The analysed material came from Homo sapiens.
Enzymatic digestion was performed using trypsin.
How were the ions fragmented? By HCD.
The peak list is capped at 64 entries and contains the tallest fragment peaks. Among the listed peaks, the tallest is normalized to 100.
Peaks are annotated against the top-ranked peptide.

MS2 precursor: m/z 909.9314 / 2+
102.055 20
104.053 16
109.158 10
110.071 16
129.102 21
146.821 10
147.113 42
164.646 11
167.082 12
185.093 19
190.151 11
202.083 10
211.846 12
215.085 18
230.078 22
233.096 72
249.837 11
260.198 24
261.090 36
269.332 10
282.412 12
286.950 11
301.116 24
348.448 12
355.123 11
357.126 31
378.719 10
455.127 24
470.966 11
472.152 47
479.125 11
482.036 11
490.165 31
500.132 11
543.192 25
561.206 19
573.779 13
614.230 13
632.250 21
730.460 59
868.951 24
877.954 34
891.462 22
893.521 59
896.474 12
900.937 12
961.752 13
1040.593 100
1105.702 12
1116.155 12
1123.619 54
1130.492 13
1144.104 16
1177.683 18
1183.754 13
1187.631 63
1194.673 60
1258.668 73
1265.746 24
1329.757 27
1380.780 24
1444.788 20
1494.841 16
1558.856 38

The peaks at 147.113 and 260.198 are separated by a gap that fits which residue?
Taking the difference yields 113.085, in agreement with leucine or isoleucine (L/I), residue mass 113.084.

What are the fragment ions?
102.055: a1
104.053: immonium M
129.102: y1-H2O
147.113: y1
202.083: internal-ND-CO
230.078: internal-ND
233.096: a2
260.198: y2
261.090: b2
301.116: internal-NDA
357.126: b3-H2O
472.152: b4-H2O
490.165: b4
543.192: b5-H2O
561.206: b5
614.230: b6-H2O
730.460: y6
893.521: y7
900.937: parent-H2O++
1040.593: y8
1187.631: y9
1194.673: y10-CH4SO
1258.668: y10

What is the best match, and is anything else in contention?
EMNDAAM(+15.99)FYTNRVLK
Confidence: 0.99
Not ruled out: none

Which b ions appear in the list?
b2, b4 and b5.

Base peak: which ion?
Peak m/z 1040.593 -> y8: the last 8 residues (FYTNRVLK), charge 1+.

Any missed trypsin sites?
Number missed: 1, directly after R12.

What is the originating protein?
Adenylyl cyclase-associated protein 1 (CAP1, Q01518), residues 156 to 170.